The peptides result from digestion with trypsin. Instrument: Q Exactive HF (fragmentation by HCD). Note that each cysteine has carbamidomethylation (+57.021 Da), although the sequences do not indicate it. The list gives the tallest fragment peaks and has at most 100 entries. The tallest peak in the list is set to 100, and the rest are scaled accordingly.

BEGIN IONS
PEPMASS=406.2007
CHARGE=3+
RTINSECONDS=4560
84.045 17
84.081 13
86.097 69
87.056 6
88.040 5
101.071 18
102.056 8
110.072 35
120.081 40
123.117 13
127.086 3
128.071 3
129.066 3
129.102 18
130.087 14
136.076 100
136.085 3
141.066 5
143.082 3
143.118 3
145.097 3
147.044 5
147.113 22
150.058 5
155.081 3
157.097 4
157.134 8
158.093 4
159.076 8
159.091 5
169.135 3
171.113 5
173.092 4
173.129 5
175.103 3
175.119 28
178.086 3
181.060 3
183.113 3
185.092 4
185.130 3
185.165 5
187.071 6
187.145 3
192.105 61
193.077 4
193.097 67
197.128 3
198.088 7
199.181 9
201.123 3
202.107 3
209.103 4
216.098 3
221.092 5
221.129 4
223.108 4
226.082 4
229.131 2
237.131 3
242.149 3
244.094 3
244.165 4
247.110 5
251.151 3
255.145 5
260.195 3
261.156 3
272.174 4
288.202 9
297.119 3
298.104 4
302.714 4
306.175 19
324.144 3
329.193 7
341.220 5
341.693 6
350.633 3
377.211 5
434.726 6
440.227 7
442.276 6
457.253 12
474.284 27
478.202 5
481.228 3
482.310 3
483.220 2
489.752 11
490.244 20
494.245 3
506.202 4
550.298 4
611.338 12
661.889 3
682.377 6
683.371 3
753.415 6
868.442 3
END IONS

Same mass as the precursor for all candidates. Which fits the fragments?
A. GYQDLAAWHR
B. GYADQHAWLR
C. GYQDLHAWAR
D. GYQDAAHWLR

D - GYQDAAHWLR.

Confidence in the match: 0.99
Ions assigned:
* 84.045 = imm Q-NH3
* 86.097 = imm L/I
* 88.040 = imm D
* 101.071 = imm Q
* 110.072 = imm H
* 136.076 = imm Y
* 143.082 = int(AA)
* 158.093 = y1-NH3
* 159.076 = int(DA-CO)
* 159.091 = imm W
* 175.119 = y1
* 187.071 = int(DA)
* 193.097 = a2
* 209.103 = int(AH)
* 216.098 = int(QD-CO)
* 221.092 = b2
* 229.131 = y3-NH3++
* 244.094 = int(QD)
* 288.202 = y2
* 306.175 = y4++
* 324.144 = int(HW)
* 341.693 = y5++
* 377.211 = y6++
* 434.726 = y7++
* 457.253 = y3-NH3
* 474.284 = y3
* 489.752 = y8-H2O++
* 490.244 = y8-NH3++
* 611.338 = y4
* 682.377 = y5
* 753.415 = y6
* 868.442 = y7